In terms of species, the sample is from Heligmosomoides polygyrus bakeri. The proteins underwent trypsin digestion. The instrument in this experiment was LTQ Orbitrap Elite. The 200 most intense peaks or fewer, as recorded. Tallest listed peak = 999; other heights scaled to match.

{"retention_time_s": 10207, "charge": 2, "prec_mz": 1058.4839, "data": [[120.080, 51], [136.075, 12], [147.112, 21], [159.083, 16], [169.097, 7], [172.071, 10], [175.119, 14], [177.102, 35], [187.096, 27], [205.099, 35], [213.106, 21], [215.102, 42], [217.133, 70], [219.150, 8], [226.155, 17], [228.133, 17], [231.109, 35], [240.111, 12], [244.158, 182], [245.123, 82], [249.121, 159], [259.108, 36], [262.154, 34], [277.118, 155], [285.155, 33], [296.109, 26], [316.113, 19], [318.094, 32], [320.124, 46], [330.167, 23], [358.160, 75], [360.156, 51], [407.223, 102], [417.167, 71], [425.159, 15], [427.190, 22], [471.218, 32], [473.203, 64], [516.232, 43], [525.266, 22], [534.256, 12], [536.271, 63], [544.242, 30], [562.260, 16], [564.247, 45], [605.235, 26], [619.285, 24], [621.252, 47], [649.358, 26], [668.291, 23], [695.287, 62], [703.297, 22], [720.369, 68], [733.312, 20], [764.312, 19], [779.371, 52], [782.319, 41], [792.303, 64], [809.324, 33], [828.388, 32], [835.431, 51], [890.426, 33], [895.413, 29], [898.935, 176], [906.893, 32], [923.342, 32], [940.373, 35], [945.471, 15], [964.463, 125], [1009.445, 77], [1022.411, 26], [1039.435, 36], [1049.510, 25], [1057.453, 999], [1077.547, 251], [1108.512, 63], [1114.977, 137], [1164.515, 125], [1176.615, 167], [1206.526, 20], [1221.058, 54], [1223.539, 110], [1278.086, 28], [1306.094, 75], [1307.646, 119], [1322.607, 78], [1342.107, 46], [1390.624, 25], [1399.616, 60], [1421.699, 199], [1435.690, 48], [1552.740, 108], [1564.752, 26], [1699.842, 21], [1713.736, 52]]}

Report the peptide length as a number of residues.
Peptide length = 18 residues.

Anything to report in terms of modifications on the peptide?
None to report.

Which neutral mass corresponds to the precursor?
From (m/z − 1.00728) × 2 we get 2114.953 Da.

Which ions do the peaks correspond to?
147.112 → y1 +K
536.271 → y4 +EYP
649.358 → y5 +I
964.463 → y8 +EDA
1077.547 → y9 +I
1176.615 → y10 +V
1307.646 → y11 +M
1421.699 → y12 +N
1552.740 → y13 +M
898.935 → y15^2 +PF
205.099 → b2 +GF
320.124 → b3 +D
564.247 → b5 +PF
695.287 → b6 +M
809.324 → b7 +N
940.373 → b8 +M
1039.435 → b9 +V
226.155 → y2-18
890.426 → y15-17^2
792.303 → b7-17
923.342 → b8-17
1022.411 → b9-17
177.102 → a2
316.113 → internal EDA
358.160 → internal IED
360.156 → internal FDP
621.252 → internal PFMNM
120.080 → imm(F)
136.075 → imm(Y)

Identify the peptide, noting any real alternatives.
GFDPFMNMVIEDAIEYPK
Chance of being right: 0.90

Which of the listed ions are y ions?
y1, y4, y5, y8, y9, y10, y11, y12, y13 and y15.

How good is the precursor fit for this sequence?
Referenced to the computed m/z of 1058.4919, the error is -7.6 ppm.

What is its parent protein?
Small nuclear ribonucleoprotein G (HPBE_LOCUS22595, A0A183GIW7), residues 33 to 50.